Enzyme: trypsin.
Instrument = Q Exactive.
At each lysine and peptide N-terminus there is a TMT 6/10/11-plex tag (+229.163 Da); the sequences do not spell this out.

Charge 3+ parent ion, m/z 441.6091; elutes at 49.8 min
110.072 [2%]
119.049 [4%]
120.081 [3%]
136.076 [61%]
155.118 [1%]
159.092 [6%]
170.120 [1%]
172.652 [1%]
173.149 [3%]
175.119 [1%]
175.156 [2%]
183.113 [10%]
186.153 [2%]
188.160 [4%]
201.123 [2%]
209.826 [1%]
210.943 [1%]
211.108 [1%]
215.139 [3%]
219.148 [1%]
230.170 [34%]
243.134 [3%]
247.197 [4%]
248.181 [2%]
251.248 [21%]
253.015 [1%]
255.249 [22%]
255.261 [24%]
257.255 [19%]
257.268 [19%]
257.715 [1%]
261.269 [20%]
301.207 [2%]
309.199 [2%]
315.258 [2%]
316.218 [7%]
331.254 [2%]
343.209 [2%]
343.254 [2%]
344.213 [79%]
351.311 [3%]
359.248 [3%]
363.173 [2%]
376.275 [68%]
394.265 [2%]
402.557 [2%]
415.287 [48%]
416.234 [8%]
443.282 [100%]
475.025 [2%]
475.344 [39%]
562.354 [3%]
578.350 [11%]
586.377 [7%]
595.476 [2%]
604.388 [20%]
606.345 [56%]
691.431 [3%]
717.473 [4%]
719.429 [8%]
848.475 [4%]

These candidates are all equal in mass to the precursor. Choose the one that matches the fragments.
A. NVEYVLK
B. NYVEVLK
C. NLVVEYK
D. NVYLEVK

The answer is D. In terms of matched b and y ions, the counts are 3 for A, 4 for B, 2 for C and 9 for D.

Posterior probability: 0.99
Peak annotations: 376.275 y1+ +K | 475.344 y2+ +V | 604.388 y3+ +E | 717.473 y4+ +L | 344.213 b1+ +N | 443.282 b2+ +V | 606.345 b3+ +Y | 719.429 b4+ +L | 848.475 b5+ +E | 359.248 y1-NH3+ | 586.377 y3-H2O+ | 316.218 a1+ | 415.287 a2+ | 578.350 a3+ | 691.431 a4+ | 215.139 internal LE-CO | 243.134 internal LE | 136.076 Imm-Y | 230.170 tag ion